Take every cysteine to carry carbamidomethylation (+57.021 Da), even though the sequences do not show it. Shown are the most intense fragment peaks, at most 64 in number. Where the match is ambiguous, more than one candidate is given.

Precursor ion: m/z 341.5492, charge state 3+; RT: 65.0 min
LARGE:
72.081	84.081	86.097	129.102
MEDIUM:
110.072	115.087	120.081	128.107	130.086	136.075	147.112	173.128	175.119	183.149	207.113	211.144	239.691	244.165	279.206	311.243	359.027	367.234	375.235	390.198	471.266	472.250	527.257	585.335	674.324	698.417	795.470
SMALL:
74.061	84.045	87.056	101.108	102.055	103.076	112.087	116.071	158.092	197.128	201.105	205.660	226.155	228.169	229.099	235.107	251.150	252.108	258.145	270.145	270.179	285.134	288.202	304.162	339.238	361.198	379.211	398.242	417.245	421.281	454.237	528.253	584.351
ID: VKPLLN[-17.0265]SIR, probability 75%
Precursor neutral mass: 1021.626 Da
Fragment ions:
V immonium: 72.081
K-NH3 immonium: 84.081
L/I immonium: 86.097
K immonium: 101.108
R-NH3 immonium: 112.087
y1-NH3: 158.092
y1: 175.119
b2-NH3: 211.144
KP internal: 226.155
b2: 228.169
y2: 288.202
KPL internal: 339.238
y3: 375.235
y7^2+: 398.242
b4-NH3: 421.281
y4-H2O: 454.237
y4: 472.250
y5: 585.335
y6: 698.417
y7: 795.470

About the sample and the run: Sampled organism(s): Mus musculus. Conditions of this sample: material: whole brain lysate immunoprecipitate; treatment: anti-Gαo IP, GDP; dose: 100 µM nucleotide; extract: gel plug in-gel tryptic digest. The peptides come from proteins digested with trypsin. Recorded on Q Exactive Plus.